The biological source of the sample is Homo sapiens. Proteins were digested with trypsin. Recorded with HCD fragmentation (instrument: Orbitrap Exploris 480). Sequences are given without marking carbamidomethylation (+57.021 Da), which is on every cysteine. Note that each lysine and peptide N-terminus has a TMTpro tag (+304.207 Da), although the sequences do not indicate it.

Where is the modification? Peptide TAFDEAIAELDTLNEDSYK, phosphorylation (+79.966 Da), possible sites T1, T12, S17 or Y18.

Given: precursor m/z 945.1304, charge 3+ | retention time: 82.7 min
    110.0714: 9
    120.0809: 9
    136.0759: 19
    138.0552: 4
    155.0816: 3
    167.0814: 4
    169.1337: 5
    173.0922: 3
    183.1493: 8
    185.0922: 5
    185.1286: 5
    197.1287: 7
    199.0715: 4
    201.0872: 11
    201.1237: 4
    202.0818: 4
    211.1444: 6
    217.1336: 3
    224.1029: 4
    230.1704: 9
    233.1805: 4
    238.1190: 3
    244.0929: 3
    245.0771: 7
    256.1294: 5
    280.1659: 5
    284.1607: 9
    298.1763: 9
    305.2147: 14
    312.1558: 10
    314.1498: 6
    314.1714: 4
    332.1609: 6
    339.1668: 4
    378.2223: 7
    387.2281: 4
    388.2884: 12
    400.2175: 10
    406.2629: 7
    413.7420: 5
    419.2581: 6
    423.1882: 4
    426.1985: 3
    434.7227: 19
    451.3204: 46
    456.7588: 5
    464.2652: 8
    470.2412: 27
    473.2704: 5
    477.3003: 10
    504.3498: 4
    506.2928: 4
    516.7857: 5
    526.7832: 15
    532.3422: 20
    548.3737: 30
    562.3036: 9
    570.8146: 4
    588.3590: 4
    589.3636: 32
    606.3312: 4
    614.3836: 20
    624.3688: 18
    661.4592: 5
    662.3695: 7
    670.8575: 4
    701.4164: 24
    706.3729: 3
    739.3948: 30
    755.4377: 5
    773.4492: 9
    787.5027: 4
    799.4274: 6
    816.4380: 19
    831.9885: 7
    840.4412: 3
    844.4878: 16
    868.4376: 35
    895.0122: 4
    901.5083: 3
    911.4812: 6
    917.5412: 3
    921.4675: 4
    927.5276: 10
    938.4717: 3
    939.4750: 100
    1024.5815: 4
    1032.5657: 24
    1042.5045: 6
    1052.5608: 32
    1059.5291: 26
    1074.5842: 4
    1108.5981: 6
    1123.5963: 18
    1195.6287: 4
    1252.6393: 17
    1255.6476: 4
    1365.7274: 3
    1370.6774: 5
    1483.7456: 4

For y3 at 701.4164, y4 at 816.4380 and y6 at 1059.5291, T12 gives a match and placement on S17 gives none. When tested against y2 at 614.3836, y3 at 701.4164 and y6 at 1059.5291, the placement at T12 holds and the placement at Y18 does not. There is a fit between b5 at 868.4376, b6 at 939.4750 and b7 at 1052.5608 and T12, and none between b5 at 868.4376, b6 at 939.4750 and b7 at 1052.5608 and T1. Answer: T12 (TAFDEAIAELDT[+79.9663]LNEDSYK).

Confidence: 99%
Peaks accounted for: 120.0809 [imm. F] | 136.0759 [imm. Y] | 173.0922 [internal EA-CO] | 185.1286 [internal AI] | 201.0872 [internal EA] | 244.0929 [internal NE] | 245.0771 [internal DE] | 305.2147 [intact tag] | 314.1714 [internal EAI] | 406.2629 [b1] | 451.3204 [y1] | 477.3003 [b2] | 614.3836 [y2] | 624.3688 [b3] | 701.4164 [y3] | 739.3948 [b4] | 816.4380 [y4] | 840.4412 [a5] | 868.4376 [b5] | 911.4812 [a6] | 921.4675 [b6-H2O] | 939.4750 [b6] | 1042.5045 [y6-NH3] | 1052.5608 [b7] | 1059.5291 [y6] | 1123.5963 [b8] | 1252.6393 [b9] | 1255.6476 [y8-H3PO4] | 1365.7274 [b10] | 1370.6774 [y9-H3PO4]